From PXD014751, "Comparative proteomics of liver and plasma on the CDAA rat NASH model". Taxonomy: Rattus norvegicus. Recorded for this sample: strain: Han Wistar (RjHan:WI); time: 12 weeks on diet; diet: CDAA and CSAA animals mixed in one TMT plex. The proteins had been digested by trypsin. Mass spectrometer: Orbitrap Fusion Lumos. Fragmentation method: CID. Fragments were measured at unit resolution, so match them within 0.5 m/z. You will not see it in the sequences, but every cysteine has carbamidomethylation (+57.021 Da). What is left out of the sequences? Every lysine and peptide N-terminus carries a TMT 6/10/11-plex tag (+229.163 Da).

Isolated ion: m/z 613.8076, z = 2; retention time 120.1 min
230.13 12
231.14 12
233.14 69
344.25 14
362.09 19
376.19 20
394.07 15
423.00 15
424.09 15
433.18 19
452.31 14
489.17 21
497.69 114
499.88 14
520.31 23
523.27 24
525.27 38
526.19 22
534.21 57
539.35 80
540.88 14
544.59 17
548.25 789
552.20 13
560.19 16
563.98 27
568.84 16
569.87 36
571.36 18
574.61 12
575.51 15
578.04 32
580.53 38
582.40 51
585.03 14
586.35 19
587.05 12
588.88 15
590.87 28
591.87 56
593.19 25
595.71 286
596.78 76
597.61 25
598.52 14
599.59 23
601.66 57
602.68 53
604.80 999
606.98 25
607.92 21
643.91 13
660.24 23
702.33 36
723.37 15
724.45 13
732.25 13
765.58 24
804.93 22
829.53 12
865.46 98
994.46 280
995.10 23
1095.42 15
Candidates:
  NQETYETL: almost certain
Cleavages seen: 3 of 7
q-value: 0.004
From protein: High affinity immunoglobulin epsilon receptor subunit gamma (Fcer1g, P20411)
Position in protein: 72-79
Protein's organism: Rattus norvegicus
Measured neutral mass: 1225.601 Da
Order not fixed by the main ion series: N1-T4, T7-L8
Peak annotations:
233.14 y2
525.27 y4
702.33 b4
865.46 b5
994.46 b6
604.80 p-18^2+